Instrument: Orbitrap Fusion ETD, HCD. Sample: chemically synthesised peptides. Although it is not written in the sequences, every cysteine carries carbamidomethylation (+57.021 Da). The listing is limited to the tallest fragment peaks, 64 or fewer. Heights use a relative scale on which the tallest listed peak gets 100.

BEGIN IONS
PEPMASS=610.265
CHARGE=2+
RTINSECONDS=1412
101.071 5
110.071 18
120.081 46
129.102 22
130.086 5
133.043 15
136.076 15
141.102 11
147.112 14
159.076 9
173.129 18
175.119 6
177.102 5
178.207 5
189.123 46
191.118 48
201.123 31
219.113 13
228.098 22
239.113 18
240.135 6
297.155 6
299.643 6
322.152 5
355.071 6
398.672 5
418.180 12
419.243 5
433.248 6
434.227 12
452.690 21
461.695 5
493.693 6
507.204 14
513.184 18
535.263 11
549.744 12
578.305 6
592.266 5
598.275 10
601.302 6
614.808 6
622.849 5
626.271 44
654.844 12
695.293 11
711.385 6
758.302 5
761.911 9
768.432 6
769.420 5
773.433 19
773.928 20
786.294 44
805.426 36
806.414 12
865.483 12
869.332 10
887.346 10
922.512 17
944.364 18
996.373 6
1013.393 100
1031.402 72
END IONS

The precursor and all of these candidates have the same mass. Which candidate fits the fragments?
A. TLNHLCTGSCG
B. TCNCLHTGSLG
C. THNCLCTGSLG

Final answer: C, THNCLCTGSLG. b and y ions matched in the spectrum: 0 for A, 6 for B and 9 for C.

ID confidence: secure, 99%
Matched peaks: 110.071 is immonium H, 133.043 is immonium C(cam), 159.076 is int TG, 173.129 is int SL-CO, 189.123 is y2, 201.123 is int SL, 239.113 is b2, 434.227 is y5, 507.204 is b9-H2O++, 513.184 is b4, 598.275 is a5, 626.271 is b5, 758.302 is a6, 786.294 is b6, 869.332 is b7-H2O, 887.346 is b7, 944.364 is b8, 1013.393 is b9-H2O, 1031.402 is b9